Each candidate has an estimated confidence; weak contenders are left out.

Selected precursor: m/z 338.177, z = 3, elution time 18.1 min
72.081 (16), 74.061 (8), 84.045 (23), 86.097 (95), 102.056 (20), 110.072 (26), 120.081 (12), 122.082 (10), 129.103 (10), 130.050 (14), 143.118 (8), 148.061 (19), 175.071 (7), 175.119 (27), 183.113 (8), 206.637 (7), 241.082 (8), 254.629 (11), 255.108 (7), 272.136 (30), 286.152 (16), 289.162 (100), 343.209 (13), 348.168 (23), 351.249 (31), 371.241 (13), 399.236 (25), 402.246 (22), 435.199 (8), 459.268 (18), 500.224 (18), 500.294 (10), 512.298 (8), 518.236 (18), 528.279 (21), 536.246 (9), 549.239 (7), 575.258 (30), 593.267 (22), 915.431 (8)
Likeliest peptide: EVHSTGINR - 0.99
Chemical formula: C41H69N15O15
Theoretical neutral mass: 1011.5098 Da
Backbone bonds with an ion: 4 of 8
Species: Homo sapiens
Peak identities:
* 72.081 = Imm-V
* 74.061 = Imm-T
* 84.045 = Imm-E-H2O
* 86.097 = Imm-L/I
* 102.056 = a1
* 110.072 = Imm-H
* 175.119 = y1
* 272.136 = y2-NH3
* 289.162 = y2
* 348.168 = b3-H2O
* 402.246 = y3
* 435.199 = b4-H2O
* 459.268 = y4
* 536.246 = b5-H2O
* 593.267 = b6-H2O

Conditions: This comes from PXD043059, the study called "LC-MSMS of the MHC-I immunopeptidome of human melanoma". Species sampled: Homo sapiens. Conditions of this sample: extract: MHC class I immunoprecipitated peptides. Peptides analyzed as is, no protease digest. MS/MS acquired on orbitrap.